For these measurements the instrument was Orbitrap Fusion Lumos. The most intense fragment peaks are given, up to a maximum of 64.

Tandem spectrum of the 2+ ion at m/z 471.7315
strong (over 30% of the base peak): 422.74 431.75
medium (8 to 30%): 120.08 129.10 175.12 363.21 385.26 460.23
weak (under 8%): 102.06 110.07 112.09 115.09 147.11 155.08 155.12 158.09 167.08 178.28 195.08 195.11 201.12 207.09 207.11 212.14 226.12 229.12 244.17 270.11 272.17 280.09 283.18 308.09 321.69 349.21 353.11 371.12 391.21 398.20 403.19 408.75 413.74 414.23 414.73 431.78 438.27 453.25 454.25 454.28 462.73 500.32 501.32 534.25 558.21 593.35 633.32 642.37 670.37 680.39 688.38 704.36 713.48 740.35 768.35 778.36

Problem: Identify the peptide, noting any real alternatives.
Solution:
- FSRS[+79.9663]PIR [0.98]

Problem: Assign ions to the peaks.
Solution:
m/z 112.09: imm. R-NH3
m/z 120.08: imm. F
m/z 158.09: y1-NH3
m/z 175.12: y1
m/z 207.11: a2
m/z 349.21: y6-H3PO4(2+)
m/z 385.26: y3
m/z 391.21: b3
m/z 398.20: y6(2+)
m/z 422.74: precursor-H3PO4(2+)
m/z 454.28: y4-H3PO4
m/z 460.23: b4-H3PO4
m/z 462.73: precursor-H2O(2+)
m/z 534.25: y4-H2O
m/z 558.21: b4
m/z 670.37: b6-H3PO4
m/z 740.35: a6
m/z 768.35: b6
m/z 778.36: y6-NH3

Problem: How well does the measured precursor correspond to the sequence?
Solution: Calculated m/z: 471.7315; error: 0.0 ppm.